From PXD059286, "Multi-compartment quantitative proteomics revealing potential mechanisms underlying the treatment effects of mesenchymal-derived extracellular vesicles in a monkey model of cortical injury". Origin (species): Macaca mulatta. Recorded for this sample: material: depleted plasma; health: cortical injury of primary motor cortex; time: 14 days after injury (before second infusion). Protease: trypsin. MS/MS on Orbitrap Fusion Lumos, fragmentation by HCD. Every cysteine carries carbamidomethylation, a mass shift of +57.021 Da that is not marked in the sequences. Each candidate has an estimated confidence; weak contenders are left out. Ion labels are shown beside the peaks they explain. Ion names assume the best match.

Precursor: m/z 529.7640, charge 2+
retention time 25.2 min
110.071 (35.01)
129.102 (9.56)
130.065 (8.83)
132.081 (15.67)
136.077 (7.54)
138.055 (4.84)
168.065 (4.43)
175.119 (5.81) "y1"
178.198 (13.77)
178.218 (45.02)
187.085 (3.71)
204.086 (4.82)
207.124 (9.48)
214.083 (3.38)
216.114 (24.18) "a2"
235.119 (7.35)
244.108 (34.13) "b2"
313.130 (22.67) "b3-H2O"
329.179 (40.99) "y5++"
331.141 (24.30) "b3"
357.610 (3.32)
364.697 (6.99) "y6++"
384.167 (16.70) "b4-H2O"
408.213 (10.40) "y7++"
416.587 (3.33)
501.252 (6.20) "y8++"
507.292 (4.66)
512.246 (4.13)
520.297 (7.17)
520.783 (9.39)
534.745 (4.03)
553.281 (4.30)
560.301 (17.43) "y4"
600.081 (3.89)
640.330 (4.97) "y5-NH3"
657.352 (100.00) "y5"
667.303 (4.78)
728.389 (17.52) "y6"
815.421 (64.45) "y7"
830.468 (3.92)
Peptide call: GWSAPPKCR, 99%
Modified residues: only the fixed ones | Formula: C46H71N15O12S | Calculated mass: 1057.5127 Da | Mass error: +0.7 ppm | Explained intensity: 64% | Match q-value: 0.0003 | Measured neutral mass: 1057.513 Da | Stretches of unproven order: P6-C8